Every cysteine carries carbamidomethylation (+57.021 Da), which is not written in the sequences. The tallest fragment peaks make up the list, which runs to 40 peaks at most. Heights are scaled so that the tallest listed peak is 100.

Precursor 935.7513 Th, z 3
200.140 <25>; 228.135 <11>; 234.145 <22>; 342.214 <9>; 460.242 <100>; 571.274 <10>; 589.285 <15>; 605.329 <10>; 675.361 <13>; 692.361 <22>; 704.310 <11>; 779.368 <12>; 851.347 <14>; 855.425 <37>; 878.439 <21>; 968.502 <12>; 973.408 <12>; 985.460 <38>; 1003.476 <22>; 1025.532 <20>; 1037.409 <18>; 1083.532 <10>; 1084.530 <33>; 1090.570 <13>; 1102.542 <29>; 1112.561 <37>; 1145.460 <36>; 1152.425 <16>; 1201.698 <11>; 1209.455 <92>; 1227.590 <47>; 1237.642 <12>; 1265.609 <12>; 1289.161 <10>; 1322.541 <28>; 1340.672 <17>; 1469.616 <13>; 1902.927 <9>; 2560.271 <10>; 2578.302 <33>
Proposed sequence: GLK(carb)DTSEQTVYAFLGDGEM(ox)DEPESK
ID confidence: fair
Competing matches: (carb)-GLKDTSEQTVYAFLGDGEM(ox)DEPESK - speculative
Positional isomers that this scan does not fully resolve.
Identified fragments for the leading candidate:
200.140 <25> <?>; 228.135 <11> <?>; 234.145 <22> <y2>; 342.214 <9> <b3>; 460.242 <100> <y4>; 571.274 <10> <y5-H2O>; 589.285 <15> <y5>; 605.329 <10> <?>; 675.361 <13> <?>; 692.361 <22> <?>; 704.310 <11> <y6>; 779.368 <12> <?>; 851.347 <14> <y7>; 855.425 <37> <?>; 878.439 <21> <?>; 968.502 <12> <?>; 973.408 <12> <y9-CH4SO>; 985.460 <38> <b9-H2O>; 1003.476 <22> <b9>; 1025.532 <20> <?>; 1037.409 <18> <y9>; 1083.532 <10> <?>; 1084.530 <33> <b10-H2O>; 1090.570 <13> <?>; 1102.542 <29> <b10>; 1112.561 <37> <?>; 1145.460 <36> <y11-CH4SO>; 1152.425 <16> <?>; 1201.698 <11> <?>; 1209.455 <92> <y11>; 1227.590 <47> <?>; 1237.642 <12> <?>; 1265.609 <12> <b11>; 1289.161 <10> <?>; 1322.541 <28> <y12>; 1340.672 <17> <?>; 1469.616 <13> <y13>; 1902.927 <9> <?>; 2560.271 <10> <?>; 2578.302 <33> <?>

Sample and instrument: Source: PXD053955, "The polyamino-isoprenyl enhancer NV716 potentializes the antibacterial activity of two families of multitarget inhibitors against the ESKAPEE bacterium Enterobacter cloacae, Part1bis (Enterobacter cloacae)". The sample material stems from Enterobacter cloacae. Experimental condition: strain: ATCC 23355; material: cell lysate; extract: streptavidin enrichment of click-labelled proteins. Proteolysis: trypsin. Instrument | Q Exactive Plus. Fragment peaks have been charge-reduced to 1+ wherever their charge could be determined.